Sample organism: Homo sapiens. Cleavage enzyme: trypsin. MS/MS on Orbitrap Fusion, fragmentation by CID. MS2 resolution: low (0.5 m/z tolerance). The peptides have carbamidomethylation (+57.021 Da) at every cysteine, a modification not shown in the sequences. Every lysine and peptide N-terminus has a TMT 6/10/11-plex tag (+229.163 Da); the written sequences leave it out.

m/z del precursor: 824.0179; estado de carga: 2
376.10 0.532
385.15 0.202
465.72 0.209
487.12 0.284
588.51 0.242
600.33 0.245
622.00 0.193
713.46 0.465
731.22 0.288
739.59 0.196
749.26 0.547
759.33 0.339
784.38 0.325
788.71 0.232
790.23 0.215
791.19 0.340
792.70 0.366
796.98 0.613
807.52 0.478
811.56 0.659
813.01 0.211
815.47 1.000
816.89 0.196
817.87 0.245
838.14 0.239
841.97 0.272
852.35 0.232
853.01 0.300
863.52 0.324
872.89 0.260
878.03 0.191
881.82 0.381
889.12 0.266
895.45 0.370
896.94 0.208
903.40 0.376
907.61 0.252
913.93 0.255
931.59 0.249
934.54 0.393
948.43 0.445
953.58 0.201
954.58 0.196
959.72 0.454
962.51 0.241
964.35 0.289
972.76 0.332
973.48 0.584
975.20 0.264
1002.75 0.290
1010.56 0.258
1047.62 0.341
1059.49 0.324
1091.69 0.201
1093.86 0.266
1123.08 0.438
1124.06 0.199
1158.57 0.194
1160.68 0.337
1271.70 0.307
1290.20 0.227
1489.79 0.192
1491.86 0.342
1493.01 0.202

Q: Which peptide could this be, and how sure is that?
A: QELLAFQVLK [near certain]

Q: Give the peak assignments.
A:
- y1, 376.10
- b2, 487.12
- y3, 588.51
- b3, 600.33
- b4, 713.46
- b5, 784.38
- y5, 863.52
- b6, 931.59
- y6, 934.54
- y7, 1047.62
- b7, 1059.49
- b8, 1158.57
- y8, 1160.68
- b9, 1271.70

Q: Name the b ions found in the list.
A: b2, b3, b4, b5, b6, b7, b8 and b9.